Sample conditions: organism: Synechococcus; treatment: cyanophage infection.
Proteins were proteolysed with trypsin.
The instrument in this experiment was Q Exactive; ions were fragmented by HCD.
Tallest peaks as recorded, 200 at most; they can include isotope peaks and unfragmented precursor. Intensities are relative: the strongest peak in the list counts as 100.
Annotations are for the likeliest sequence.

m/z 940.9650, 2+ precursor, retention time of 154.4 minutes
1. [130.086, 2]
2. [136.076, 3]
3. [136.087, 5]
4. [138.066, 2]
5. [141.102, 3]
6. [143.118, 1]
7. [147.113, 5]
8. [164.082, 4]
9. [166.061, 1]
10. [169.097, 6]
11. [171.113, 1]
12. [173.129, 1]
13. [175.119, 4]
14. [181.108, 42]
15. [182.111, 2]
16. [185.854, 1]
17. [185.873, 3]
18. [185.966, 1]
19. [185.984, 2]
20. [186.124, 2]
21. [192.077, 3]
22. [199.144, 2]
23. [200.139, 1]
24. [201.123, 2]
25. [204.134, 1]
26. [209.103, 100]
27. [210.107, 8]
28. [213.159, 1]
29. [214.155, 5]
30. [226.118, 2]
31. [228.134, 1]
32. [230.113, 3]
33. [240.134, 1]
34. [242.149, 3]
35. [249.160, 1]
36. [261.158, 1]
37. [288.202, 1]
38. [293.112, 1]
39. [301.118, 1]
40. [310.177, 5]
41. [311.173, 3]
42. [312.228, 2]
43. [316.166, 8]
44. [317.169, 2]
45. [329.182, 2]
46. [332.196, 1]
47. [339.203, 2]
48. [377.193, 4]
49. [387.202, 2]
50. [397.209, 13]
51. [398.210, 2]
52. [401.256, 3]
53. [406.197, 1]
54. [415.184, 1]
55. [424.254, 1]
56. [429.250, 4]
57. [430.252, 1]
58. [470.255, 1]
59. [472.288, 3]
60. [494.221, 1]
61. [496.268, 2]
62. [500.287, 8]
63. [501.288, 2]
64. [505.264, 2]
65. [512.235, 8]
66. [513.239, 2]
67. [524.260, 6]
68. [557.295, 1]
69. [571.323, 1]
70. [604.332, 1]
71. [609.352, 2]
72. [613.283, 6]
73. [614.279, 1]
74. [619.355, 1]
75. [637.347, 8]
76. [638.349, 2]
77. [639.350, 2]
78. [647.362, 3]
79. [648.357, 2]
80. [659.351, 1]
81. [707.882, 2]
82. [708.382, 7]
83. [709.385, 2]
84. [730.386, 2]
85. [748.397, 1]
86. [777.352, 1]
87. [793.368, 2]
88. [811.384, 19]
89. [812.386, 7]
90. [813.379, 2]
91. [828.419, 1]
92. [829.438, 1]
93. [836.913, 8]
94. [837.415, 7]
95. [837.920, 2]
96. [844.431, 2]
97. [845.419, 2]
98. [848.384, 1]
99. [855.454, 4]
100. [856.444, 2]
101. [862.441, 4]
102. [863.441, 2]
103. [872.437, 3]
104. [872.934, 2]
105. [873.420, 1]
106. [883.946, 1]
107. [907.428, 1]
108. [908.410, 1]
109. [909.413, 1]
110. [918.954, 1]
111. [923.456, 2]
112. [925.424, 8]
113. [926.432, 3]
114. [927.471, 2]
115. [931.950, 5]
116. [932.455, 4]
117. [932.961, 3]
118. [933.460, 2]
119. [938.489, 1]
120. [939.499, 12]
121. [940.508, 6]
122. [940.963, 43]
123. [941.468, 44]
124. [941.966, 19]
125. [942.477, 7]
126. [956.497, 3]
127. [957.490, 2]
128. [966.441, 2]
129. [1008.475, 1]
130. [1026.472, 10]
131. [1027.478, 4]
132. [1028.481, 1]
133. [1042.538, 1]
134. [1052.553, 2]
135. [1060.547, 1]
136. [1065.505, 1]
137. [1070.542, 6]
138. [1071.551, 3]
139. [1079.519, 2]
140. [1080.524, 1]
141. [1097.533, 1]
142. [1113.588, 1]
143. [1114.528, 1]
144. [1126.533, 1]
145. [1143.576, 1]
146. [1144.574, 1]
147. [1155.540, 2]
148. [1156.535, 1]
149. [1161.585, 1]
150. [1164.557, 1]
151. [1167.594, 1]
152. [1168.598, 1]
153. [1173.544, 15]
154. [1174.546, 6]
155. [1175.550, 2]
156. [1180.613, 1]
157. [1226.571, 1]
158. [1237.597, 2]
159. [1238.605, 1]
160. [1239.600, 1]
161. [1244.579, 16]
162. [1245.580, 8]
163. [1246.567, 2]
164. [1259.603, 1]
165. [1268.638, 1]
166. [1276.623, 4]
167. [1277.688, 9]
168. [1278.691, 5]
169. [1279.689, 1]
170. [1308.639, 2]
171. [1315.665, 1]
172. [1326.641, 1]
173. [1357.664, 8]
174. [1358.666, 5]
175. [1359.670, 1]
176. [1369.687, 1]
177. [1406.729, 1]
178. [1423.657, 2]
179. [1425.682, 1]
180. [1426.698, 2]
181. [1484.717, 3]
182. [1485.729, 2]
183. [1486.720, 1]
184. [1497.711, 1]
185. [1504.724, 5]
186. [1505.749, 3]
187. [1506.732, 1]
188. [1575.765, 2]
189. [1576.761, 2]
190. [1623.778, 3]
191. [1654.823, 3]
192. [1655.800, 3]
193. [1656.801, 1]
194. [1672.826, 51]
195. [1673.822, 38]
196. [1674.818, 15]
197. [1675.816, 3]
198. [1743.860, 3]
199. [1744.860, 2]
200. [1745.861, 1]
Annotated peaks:
130.086 y(1)-NH3
136.076 Y immonium
141.102 AP-CO internal
147.113 y(1)
169.097 AP internal
181.108 a(2)
182.111 a(2) isotope
209.103 b(2)
210.107 b(2) isotope
240.134 APA internal
261.158 FL internal
310.177 y(2)
316.166 PAF internal
317.169 PAF internal isotope
332.196 AFL internal
377.193 b(4)
387.202 APAF internal
397.209 y(3)
398.210 y(3) isotope
415.184 PTTN[Deamidated] internal
429.250 PAFL internal
430.252 PAFL internal isotope
494.221 y(4)-H2O
496.268 a(5)
500.287 PAFLA internal
501.288 PAFLA internal isotope
512.235 y(4)
513.239 y(4) isotope
524.260 b(5)
609.352 a(6)
613.283 y(5)
614.279 y(11)-NH3++
637.347 b(6)
638.349 b(6) isotope
639.350 b(6) 2nd isotope
708.382 b(7)
709.385 b(7) isotope
793.368 y(7)-H2O
811.384 y(7)
812.386 y(7) isotope
836.913 y(15)++
837.415 y(15)++ isotope
837.920 y(15)++ 2nd isotope
855.454 b(8)
872.437 y(16)++
872.934 y(16)++ isotope
925.424 y(8)
926.432 y(8) isotope
931.950 p-H2O++
932.455 p-H2O++ isotope
932.961 p-H2O++ 2nd isotope
933.460 p-H2O++ 3rd isotope
938.489 b(9)-H2O
940.963 p++
941.468 p++ isotope
941.966 p++ 2nd isotope
956.497 b(9)
1026.472 y(9)
1027.478 y(9) isotope
1028.481 y(9) 2nd isotope
1070.542 b(10)
1071.551 b(10) isotope
1155.540 y(10)-H2O
1156.535 y(10)-H2O isotope
1167.594 b(11)
1168.598 b(11) isotope
1173.544 y(10)
1174.546 y(10) isotope
1175.550 y(10) 2nd isotope
1226.571 y(11)-H2O
1244.579 y(11)
1245.580 y(11) isotope
1268.638 b(12)
1357.664 y(12)
1358.666 y(12) isotope
1359.670 y(12) 2nd isotope
1369.687 b(13)
1484.717 b(14)
1485.729 b(14) isotope
1486.720 b(14) 2nd isotope
1504.724 y(13)
1575.765 y(14)
1576.761 y(14) isotope
1654.823 y(15)-H2O
1655.800 y(15)-NH3
1656.801 y(15)-NH3 isotope
1672.826 y(15)
1673.822 y(15) isotope
1674.818 y(15) 2nd isotope
1675.816 y(15) 3rd isotope
1743.860 y(16)
1744.860 y(16) isotope
1745.861 y(16) 2nd isotope
Leading candidate: HAPAFLAFTNPTTN[Deamidated]SYK - 0.99
Chemical formula: C87H125N21O26 | Calculated mass: 1879.9105 Da | Share of listed intensity explained: 77% | Backbone bonds with an ion: 16 of 16 | Residues whose order the peaks leave open: none